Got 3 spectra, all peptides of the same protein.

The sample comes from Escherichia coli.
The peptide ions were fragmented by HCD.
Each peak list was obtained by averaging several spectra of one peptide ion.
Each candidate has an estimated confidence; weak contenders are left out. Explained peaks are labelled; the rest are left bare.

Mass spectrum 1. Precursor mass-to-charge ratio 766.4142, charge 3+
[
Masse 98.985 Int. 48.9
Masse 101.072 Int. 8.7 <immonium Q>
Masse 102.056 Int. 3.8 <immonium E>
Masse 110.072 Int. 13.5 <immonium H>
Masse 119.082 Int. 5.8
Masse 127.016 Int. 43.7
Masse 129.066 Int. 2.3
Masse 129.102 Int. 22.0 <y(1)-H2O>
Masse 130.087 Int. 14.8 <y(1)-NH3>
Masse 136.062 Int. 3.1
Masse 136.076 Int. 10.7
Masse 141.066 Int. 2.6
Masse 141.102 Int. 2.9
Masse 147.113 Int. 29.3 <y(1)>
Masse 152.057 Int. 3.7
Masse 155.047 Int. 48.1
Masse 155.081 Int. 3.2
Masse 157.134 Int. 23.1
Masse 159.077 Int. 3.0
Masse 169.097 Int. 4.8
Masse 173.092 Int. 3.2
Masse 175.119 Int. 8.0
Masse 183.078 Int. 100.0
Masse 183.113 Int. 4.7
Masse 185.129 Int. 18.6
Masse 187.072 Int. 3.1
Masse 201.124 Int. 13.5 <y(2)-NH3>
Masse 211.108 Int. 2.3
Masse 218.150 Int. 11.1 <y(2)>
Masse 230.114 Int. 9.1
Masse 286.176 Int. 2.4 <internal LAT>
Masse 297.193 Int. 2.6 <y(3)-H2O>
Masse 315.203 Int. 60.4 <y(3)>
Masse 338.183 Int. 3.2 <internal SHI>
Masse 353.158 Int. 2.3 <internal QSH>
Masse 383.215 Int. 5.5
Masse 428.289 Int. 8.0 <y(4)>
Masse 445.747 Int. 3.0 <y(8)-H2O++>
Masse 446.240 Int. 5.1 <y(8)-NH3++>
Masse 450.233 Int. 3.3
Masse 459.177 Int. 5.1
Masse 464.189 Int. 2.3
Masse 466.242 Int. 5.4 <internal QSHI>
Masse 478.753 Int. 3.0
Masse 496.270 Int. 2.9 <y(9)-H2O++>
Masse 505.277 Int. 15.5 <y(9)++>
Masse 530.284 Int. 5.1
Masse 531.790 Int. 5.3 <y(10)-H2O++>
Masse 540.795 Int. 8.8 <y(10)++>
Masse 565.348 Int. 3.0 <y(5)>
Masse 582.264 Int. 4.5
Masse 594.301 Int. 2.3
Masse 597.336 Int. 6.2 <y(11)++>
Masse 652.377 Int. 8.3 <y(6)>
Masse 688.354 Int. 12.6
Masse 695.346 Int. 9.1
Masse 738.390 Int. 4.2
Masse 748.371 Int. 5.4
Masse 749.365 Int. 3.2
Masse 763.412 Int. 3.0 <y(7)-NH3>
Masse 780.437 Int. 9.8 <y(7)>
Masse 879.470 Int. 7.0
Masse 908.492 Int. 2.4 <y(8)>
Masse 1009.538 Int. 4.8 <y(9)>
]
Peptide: M(+15.99)TKSELIERLATQQSHIPAK
Reliability: 0.99

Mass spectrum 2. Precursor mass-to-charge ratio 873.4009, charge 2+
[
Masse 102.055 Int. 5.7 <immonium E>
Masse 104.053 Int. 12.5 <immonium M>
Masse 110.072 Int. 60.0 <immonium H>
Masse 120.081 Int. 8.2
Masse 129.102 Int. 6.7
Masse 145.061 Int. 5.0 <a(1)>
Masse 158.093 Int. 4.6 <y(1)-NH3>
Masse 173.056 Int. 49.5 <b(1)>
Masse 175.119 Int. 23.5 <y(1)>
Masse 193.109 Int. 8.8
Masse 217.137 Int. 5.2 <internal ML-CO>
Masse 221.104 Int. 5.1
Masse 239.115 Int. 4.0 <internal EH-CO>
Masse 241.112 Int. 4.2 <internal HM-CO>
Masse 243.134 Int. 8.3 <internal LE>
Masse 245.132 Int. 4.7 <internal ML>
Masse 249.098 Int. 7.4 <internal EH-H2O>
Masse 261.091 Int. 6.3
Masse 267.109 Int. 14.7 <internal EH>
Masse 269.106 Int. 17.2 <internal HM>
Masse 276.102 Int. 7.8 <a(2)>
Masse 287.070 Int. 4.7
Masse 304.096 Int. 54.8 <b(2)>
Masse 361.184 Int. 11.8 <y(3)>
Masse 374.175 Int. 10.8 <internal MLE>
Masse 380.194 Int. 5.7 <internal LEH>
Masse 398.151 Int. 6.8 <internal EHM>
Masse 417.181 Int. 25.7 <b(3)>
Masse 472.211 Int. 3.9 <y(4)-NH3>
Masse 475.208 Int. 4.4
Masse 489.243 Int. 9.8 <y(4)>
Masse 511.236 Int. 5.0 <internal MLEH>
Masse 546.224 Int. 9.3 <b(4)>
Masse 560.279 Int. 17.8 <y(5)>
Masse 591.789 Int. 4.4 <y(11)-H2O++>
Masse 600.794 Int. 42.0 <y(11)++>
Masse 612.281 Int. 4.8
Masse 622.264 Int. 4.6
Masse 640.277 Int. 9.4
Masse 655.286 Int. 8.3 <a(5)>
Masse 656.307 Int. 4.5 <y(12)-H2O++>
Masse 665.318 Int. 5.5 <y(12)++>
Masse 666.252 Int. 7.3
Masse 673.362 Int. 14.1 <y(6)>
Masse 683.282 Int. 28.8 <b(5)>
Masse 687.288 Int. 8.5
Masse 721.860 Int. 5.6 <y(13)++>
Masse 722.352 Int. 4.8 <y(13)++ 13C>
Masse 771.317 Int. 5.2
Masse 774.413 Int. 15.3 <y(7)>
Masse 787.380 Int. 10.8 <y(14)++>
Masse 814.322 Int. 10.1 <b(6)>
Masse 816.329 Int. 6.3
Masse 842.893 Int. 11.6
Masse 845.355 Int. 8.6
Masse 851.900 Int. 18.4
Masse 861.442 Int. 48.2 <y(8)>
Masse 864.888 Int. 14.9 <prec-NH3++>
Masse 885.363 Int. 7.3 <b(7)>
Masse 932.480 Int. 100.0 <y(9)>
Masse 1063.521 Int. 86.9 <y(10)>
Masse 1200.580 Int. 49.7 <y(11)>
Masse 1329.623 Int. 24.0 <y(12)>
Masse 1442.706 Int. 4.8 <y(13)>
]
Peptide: (+43.01)-EMLEHMASTLAQGER
Reliability: 0.99

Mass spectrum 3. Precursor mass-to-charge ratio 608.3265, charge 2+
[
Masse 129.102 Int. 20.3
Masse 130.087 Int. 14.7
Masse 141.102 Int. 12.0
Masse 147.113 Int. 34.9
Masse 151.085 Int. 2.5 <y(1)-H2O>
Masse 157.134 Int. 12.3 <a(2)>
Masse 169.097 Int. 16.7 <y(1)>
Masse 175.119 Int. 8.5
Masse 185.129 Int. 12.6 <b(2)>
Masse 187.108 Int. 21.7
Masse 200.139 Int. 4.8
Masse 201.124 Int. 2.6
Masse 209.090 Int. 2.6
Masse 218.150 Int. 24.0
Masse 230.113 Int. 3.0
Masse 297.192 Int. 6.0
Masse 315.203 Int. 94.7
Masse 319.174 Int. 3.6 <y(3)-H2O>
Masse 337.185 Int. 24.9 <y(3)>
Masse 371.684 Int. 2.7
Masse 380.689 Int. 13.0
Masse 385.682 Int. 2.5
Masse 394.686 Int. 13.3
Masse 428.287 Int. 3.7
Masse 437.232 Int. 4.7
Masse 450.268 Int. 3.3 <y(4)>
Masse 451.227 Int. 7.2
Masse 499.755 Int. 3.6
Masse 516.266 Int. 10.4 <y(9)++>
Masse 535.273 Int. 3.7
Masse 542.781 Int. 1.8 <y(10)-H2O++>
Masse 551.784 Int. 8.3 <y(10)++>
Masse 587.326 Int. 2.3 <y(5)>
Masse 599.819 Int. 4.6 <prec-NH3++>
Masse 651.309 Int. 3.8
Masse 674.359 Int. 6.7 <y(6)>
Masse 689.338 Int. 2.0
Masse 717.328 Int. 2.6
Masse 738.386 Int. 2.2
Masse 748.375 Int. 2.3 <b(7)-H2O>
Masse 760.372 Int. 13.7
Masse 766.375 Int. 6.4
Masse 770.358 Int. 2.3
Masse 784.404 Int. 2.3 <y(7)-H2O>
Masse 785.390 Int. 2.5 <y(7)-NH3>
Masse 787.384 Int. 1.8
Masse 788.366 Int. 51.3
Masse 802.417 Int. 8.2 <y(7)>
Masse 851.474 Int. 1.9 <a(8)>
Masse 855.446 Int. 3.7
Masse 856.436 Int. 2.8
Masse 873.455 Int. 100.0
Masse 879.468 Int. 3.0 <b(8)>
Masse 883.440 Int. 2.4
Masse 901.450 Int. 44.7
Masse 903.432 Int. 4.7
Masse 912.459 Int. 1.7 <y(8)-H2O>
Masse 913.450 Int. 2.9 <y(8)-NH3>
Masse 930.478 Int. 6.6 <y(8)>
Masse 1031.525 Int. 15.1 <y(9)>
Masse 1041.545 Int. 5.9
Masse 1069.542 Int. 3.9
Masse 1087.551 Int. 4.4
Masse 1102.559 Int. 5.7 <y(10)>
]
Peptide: LATQQSHIPAK and a sodium ion in place of a proton (+21.982 Da), position not fixed by the fragments
Reliability: 0.99

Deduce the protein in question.
Integration host factor subunit beta (ihfB, P0A6Y1).

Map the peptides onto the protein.
MTKSELIERLATQQSHIPAK (1-20), LATQQSHIPAK (10-20), EMLEHMASTLAQGER (28-42).

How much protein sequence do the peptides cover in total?
37% of the protein: 35 of 94 residues.